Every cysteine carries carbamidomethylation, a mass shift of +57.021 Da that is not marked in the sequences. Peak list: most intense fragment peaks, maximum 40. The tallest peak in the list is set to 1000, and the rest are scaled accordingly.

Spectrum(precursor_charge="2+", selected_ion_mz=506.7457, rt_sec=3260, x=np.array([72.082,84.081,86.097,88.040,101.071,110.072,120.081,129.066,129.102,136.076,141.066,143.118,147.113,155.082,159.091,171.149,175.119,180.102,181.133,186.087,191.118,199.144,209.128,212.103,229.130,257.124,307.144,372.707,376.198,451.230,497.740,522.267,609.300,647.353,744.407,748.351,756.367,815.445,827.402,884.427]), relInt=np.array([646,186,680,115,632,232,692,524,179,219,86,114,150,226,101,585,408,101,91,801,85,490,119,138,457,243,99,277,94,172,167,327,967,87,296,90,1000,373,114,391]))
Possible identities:
  GAGAFSAFER, 99%
Calculated mass: 1011.4774 Da; Precursor mass error: -0.5 ppm; Explained intensity: 54%; Bond coverage: 7 of 9; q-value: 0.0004; Observed mass: 1011.477 Da; Order not shown by the fragments: G1-A2, F8-E9
Fragment matches:
  101.071 a2+
  120.081 immonium F
  129.066 b2+
  175.119 y1+
  186.087 b3+
  229.130 a4+
  257.124 b4+
  451.230 y3+
  497.740 parent-H2O++
  522.267 y4+
  609.300 y5+
  756.367 y6+
  827.402 y7+
  884.427 y8+

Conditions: Sample source (organism): Methylocystis hydrogenophila. The sample: strain: SC2; material: cells. Proteins were cut into peptides with trypsin. Instrument = Q Exactive.